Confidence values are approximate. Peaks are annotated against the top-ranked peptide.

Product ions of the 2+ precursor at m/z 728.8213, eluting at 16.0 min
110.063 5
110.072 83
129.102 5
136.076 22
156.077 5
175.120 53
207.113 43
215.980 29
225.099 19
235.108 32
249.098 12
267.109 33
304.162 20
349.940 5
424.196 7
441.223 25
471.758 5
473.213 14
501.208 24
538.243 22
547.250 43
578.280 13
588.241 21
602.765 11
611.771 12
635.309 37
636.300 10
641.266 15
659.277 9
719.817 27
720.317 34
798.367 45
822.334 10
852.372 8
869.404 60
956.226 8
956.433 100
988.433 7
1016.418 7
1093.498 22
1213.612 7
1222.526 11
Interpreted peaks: 175.120 -> y1; 304.162 -> y2; 441.223 -> y3; 578.280 -> y4; 635.309 -> y5; 798.367 -> y6; 869.404 -> y7; 956.433 -> y8; 1093.498 -> y9; 547.250 -> y9^2; 1222.526 -> y10; 611.771 -> y10^2; 235.108 -> b2; 501.208 -> b4; 588.241 -> b5; 659.277 -> b6; 822.334 -> b7; 1016.418 -> b9; 424.196 -> y3-NH3; 852.372 -> y7-NH3; 538.243 -> y9-H2O^2; 602.765 -> y10-H2O^2; 641.266 -> b6-H2O; 207.113 -> a2; 473.213 -> a4; 988.433 -> a9; 719.817 -> prec-H2O^2; 720.317 -> prec-NH3^2; 225.099 -> int. HS; 249.098 -> int. EH-H2O; 267.109 -> int. EH; 110.072 -> immonium H; 136.076 -> immonium Y
Proposed sequence: AYEHSAYGHHER, probability 0.99
PTMs: none
Formula: C63H85N21O20
Calculated mass: 1455.6280 Da
Error: +0.0 ppm
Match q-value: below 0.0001
Source protein: Msx2-interacting protein (Spen, Q62504)
Position in protein: 143-154
Species: Mus musculus
Order not fixed by the main ion series: A1-Y2

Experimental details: The sample originates from Mus musculus. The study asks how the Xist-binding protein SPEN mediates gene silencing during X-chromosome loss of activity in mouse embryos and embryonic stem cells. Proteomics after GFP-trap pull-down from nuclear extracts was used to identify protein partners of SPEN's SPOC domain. The sample: material: nuclear extract; extract: GFP-trap immunoprecipitate. Proteins were proteolysed with trypsin. Instrument: Q Exactive HF-X, HCD.